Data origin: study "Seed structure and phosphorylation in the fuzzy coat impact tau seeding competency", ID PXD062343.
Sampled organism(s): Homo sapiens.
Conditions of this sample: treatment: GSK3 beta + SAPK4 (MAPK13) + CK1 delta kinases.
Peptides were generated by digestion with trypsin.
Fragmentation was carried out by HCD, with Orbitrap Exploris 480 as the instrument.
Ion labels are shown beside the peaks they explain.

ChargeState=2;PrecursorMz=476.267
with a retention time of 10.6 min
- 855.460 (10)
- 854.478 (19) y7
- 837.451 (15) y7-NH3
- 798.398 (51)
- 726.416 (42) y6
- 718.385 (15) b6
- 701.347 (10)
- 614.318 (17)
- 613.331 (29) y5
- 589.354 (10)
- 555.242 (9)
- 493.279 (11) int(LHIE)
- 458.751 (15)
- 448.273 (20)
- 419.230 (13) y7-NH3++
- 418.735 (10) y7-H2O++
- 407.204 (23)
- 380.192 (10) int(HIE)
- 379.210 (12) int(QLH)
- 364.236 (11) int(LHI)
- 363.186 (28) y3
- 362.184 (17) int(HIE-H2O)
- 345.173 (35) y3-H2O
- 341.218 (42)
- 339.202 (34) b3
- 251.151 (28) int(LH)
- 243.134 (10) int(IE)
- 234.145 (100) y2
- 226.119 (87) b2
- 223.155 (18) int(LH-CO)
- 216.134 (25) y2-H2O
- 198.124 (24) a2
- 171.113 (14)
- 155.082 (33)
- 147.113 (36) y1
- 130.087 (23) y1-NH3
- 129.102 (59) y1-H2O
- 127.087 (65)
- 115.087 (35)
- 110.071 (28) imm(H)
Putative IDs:
1) PQLHIESK	0.99
PTMs: none; Observed mass: 950.519 Da; Peptide ends: one end was not made by the enzyme; Residues whose order the peaks leave open: H4-I5